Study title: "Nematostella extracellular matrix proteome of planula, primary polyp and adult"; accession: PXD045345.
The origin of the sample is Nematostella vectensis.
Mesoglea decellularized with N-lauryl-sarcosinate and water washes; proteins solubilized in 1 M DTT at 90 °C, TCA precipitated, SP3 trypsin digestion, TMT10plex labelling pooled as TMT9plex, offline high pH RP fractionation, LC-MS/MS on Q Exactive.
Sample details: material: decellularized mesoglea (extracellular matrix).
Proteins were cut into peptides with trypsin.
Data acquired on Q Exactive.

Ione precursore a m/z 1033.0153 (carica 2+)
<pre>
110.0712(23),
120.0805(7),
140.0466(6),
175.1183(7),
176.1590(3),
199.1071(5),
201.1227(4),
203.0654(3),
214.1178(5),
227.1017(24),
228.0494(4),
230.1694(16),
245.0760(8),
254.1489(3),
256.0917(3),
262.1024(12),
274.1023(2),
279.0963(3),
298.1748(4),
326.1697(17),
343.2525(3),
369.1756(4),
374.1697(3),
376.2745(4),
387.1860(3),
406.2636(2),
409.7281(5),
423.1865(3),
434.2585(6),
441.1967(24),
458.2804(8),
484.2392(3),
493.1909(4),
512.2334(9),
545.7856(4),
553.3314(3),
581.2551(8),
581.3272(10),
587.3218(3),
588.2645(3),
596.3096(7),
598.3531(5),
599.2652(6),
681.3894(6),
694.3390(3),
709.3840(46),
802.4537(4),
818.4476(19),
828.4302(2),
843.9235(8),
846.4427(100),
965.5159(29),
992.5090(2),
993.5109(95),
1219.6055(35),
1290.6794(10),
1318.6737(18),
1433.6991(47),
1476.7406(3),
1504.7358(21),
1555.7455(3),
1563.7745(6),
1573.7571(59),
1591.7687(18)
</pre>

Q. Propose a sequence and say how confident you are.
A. (+229.16)-GFFQHFPEVDASLVNE (confidence 0.99)

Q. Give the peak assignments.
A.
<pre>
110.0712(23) imm H,
120.0805(7) imm F,
140.0466(6) ?,
175.1183(7) ?,
176.1590(3) ?,
199.1071(5) int. PE-CO,
201.1227(4) int. SL,
203.0654(3) ?,
214.1178(5) int. VN,
227.1017(24) int. PE,
228.0494(4) ?,
230.1694(16) whole tag,
245.0760(8) y2-NH3,
254.1489(3) ?,
256.0917(3) int. DAS-H2O,
262.1024(12) y2,
274.1023(2) int. DAS,
279.0963(3) ?,
298.1748(4) ?,
326.1697(17) int. PEV,
343.2525(3) ?,
369.1756(4) ?,
374.1697(3) int. FPE,
376.2745(4) ?,
387.1860(3) int. DASL,
406.2636(2) a2,
409.7281(5) ?,
423.1865(3) ?,
434.2585(6) b2,
441.1967(24) int. PEVD,
458.2804(8) ?,
484.2392(3) ?,
493.1909(4) ?,
512.2334(9) int. PEVDA,
545.7856(4) ?,
553.3314(3) a3,
581.2551(8) ?,
581.3272(10) b3,
587.3218(3) ?,
588.2645(3) ?,
596.3096(7) ?,
598.3531(5) ?,
599.2652(6) int. PEVDAS,
681.3894(6) a4,
694.3390(3) ?,
709.3840(46) b4,
802.4537(4) ?,
818.4476(19) a5,
828.4302(2) b5-H2O,
843.9235(8) b13-H2O++,
846.4427(100) b5,
965.5159(29) a6,
992.5090(2) ?,
993.5109(95) b6,
1219.6055(35) b8,
1290.6794(10) a9,
1318.6737(18) b9,
1433.6991(47) b10,
1476.7406(3) a11,
1504.7358(21) b11,
1555.7455(3) ?,
1563.7745(6) a12,
1573.7571(59) b12-H2O,
1591.7687(18) b12
</pre>